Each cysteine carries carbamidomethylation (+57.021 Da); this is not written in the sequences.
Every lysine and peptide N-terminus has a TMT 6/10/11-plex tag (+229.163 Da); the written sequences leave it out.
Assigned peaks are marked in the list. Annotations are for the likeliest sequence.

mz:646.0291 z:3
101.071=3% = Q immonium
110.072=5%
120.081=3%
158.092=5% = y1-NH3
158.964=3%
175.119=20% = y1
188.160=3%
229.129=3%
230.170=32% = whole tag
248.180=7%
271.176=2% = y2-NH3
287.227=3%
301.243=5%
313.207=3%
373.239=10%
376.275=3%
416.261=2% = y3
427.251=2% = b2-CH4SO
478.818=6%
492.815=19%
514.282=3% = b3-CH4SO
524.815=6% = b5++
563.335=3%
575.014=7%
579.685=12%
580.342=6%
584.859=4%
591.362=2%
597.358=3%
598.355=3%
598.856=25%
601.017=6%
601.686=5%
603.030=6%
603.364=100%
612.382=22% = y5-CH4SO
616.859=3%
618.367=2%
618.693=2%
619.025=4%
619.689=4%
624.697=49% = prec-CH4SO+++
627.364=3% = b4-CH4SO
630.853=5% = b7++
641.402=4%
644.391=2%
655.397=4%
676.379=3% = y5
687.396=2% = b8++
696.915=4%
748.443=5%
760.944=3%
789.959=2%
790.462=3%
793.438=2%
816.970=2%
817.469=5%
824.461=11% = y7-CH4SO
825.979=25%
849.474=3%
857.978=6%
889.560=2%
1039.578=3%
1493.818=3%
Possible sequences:
1) M(ox)NSLKPDLM(ox)QLR: 0.90
Backbone bonds with an ion: 5 of 11 | From protein: Phosphatidylinositol 3-kinase regulatory subunit beta (Pik3r2, O08908) | Position in protein: 554-565 | Protein's organism: Mus musculus

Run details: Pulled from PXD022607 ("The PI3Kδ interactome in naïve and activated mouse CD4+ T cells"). In terms of species, the sample is from Mus musculus. Sample details: material: CD4+ T cell blasts; extract: streptavidin affinity purification; mixed: p110δ-AviTag vs control pull-down, unstimulated vs TCR-stimulated. Digestion of the proteins employed trypsin. Instrument: Q Exactive Plus (fragmentation by HCD).